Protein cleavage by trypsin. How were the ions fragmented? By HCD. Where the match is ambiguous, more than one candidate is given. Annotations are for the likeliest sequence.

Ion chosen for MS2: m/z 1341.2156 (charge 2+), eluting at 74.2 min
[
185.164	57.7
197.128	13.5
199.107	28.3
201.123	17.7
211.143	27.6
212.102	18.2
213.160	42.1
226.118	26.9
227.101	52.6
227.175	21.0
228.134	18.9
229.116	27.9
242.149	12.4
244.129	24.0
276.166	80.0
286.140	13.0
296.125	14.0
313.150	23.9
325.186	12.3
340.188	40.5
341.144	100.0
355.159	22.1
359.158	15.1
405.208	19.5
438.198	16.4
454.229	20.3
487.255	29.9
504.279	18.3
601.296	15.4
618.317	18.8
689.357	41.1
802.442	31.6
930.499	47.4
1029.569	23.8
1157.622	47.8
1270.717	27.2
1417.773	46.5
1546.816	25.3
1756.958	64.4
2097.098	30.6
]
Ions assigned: y2 (276.166); y3 (405.208); y4 (504.279); y5 (618.317); y6 (689.357); y7 (802.442); y8 (930.499); y9 (1029.569); y10 (1157.622); y11 (1270.717); y12 (1417.773); y13 (1546.816); y15 (1756.958); y18 (2097.098); b2 (213.160); y4-NH3 (487.255); y5-NH3 (601.296); a2 (185.164); internal PE-CO (199.107); internal LD-CO (201.123); internal PL (211.143); internal NP (212.102); internal PE (227.101); internal IL (227.175); internal QV (228.134); internal LD (229.116); internal IQ (242.149); internal LDG (286.140); internal NPL (325.186); internal PLE (340.188); internal PEN (341.144); internal PENP (438.198); internal ENPL (454.229)
ID: VILDGSPENPLEFIQVQIANVETR - 99%
Modifications: none
Molecular formula: C119H193N31O39
Calculated mass: 2680.4072 Da
Bond coverage: 15 of 23
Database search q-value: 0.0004
Neutral mass: 2680.417 Da